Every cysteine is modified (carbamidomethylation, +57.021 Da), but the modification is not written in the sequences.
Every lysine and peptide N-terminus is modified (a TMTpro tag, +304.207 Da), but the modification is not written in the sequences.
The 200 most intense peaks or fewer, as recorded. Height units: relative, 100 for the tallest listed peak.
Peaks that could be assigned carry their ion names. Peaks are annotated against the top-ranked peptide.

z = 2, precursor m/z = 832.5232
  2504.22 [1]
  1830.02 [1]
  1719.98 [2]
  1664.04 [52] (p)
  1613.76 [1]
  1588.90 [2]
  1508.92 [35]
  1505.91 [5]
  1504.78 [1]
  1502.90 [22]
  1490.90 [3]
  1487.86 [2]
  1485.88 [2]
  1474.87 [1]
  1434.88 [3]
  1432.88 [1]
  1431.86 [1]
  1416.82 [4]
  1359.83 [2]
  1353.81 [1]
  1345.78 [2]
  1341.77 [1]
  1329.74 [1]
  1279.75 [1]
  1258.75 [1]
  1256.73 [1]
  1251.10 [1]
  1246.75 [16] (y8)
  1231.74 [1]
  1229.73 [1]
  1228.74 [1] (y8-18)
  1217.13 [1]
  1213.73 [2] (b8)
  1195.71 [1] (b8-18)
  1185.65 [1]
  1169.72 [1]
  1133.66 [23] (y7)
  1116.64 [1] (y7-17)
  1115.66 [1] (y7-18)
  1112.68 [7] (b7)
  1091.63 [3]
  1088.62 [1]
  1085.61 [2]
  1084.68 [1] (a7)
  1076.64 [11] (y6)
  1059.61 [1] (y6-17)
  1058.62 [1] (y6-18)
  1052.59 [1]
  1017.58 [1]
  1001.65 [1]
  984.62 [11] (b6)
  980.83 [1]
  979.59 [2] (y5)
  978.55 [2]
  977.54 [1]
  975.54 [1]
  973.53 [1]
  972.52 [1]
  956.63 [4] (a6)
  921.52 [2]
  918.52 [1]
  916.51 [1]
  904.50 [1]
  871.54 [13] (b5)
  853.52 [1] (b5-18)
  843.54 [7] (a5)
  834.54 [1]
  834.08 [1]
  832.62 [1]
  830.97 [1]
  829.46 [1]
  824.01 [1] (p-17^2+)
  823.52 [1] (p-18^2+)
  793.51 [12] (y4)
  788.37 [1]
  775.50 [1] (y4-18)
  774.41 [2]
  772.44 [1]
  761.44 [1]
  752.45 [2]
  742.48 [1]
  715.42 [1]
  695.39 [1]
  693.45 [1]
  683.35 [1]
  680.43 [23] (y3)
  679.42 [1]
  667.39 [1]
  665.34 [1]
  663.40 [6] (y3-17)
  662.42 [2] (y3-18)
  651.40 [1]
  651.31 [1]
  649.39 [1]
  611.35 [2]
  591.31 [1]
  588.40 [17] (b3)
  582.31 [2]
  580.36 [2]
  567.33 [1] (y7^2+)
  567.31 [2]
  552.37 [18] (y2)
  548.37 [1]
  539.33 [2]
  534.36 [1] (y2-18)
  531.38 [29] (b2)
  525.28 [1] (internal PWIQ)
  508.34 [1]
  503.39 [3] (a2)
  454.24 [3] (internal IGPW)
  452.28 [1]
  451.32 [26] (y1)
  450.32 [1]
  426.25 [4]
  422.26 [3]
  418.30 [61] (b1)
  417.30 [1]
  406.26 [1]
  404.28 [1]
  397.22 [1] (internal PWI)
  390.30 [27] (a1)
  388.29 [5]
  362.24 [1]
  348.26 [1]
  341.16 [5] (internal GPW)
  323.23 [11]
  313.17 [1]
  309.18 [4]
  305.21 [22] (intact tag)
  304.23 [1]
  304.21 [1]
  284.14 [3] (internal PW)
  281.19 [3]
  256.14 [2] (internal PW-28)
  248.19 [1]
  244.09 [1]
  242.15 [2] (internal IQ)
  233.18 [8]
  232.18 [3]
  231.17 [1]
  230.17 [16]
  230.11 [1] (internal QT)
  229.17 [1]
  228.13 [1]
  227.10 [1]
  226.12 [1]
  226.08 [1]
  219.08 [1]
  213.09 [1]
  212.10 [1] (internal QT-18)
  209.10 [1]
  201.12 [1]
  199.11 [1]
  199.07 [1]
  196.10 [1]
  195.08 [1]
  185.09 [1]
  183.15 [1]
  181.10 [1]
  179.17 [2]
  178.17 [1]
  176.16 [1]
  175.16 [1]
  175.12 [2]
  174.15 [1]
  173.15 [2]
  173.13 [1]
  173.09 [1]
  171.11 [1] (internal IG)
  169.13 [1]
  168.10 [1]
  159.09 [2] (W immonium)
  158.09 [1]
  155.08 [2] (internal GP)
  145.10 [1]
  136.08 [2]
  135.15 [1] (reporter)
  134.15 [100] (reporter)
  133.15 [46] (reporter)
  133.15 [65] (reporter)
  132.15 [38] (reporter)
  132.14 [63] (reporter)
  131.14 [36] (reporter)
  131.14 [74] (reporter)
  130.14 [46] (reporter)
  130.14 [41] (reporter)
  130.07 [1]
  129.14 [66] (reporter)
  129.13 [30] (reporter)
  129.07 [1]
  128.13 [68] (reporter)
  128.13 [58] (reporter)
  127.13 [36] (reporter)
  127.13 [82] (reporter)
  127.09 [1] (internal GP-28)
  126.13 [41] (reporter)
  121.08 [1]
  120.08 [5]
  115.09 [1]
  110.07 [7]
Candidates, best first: {"IIGPWIQTK": 0.99}
Mods: only the fixed ones | Molecular formula: C67[13C]14H132N14[15N]4O18 | Theoretical neutral mass: 1663.0318 Da | Mass error: +0.0 ppm | Matched intensity: 84% | Cleavages seen: 8 of 8 | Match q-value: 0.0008 | Precursor neutral mass: 1663.032 Da | Specificity: one end was not made by the enzyme | Order not shown by the fragments: none

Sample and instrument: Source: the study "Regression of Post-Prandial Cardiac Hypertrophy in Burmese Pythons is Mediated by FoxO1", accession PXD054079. Origin (species): Python bivittatus. Conditions of this sample: material: heart ventricle tissue; mixed: pooled feeding timepoints (TMT multiplex). enzyme=trypsin. Instrument used: Q Exactive HF-X. Fragments with a clear isotope pattern were recalculated as singly charged ions.